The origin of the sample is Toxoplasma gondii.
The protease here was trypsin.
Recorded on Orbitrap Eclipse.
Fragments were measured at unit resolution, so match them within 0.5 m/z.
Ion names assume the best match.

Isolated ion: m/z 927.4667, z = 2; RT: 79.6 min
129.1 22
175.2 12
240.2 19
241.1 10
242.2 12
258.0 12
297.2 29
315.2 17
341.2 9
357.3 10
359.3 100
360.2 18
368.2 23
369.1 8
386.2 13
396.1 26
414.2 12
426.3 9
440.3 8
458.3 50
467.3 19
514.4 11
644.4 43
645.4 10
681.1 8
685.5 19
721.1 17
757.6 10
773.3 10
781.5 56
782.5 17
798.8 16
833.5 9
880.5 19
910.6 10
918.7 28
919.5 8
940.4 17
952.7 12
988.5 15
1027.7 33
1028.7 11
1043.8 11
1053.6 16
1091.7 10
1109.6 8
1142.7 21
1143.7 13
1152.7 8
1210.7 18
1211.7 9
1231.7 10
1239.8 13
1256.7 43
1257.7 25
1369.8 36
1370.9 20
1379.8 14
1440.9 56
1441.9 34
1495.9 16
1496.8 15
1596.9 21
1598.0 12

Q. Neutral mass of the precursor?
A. The neutral mass is 1852.919 Da, from (m/z − 1.00728) × 2.

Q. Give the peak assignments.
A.
y1 +R: 175.2
y3 +PS: 359.3
y4 +V: 458.3
y5 +W: 644.4
y6 +H: 781.5
y7 +V: 880.5
y8 +F: 1027.7
y8^2: 514.4
y9 +D: 1142.7
y10 +N: 1256.7
y11 +L: 1369.8
y11^2: 685.5
y12 +A: 1440.9
y12^2: 721.1
y14 +GV: 1596.9
b3 +EQG: 315.2
b4 +V: 414.2
b11: 1210.7
b13 +WV: 1495.9
y4-H2O: 440.3
b2-H2O: 240.2
b3-H2O: 297.2
b5-H2O: 467.3
b12-NH3: 1379.8
precursor-H2O^2: 918.7
y3 iso1: 360.2
y5 iso1: 645.4
y6 iso1: 782.5
y8 iso1: 1028.7
y9 iso1: 1143.7
b11 iso1: 1211.7
y10 iso1: 1257.7
y11 iso1: 1370.9
y12 iso1: 1441.9
b13 iso1: 1496.8
y14 iso1: 1598.0

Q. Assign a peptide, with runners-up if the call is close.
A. EQGVALNDFVHWVPSR
ID confidence: 0.99

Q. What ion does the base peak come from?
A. What appears at m/z 359.3 is y3, namely the last 3 residues (PSR), charge 1+.